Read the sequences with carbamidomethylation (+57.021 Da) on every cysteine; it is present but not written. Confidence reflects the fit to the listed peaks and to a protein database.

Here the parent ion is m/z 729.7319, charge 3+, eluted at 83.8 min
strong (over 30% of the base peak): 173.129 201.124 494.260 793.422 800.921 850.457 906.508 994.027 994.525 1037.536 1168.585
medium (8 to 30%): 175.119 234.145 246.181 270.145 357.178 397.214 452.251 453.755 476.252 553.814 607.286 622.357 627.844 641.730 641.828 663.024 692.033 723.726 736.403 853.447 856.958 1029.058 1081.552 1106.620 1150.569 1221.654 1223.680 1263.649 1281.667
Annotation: 234.145 [y2], 397.214 [y3], 494.260 [y4], 622.357 [y5], 736.403 [y6], 793.422 [y7], 906.508 [y8], 453.755 [y8++], 1106.620 [y10], 553.814 [y10++], 1221.654 [y11], 800.921 [y14++], 850.457 [y15++], 994.027 [y18++], 663.024 [y18+++], 1037.536 [y19++], 692.033 [y19+++], 201.124 [b2], 853.447 [b8], 1081.552 [b10], 1168.585 [b11], 1281.667 [b12], 476.252 [y4-H2O], 270.145 [b3-H2O], 357.178 [b4-H2O], 1150.569 [b11-H2O], 1263.649 [b12-H2O], 173.129 [a2], 723.726 [prec-H2O+++], 994.525 [y18++ 13C]
Ranked matches:
* LSSSIVHEIDSILGNKPYSK (confidence 0.99)
PTMs: none | Molecular formula: C97H159N25O32 | Calculated mass: 2186.1583 Da | Mass error: +7.1 ppm | From protein: Voltage-gated potassium channel subunit beta-2 (Kcnab2, P62482) | Position in protein: 343-362 | Measured neutral mass: 2186.174 Da

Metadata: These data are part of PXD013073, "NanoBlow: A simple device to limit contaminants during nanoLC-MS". Species: Mus musculus. Sample details: material: brain tryptic digest; dose: 100 ng peptide injected. Cleavage enzyme: trypsin. MS2 spectra: HCD, acquired on Q Exactive.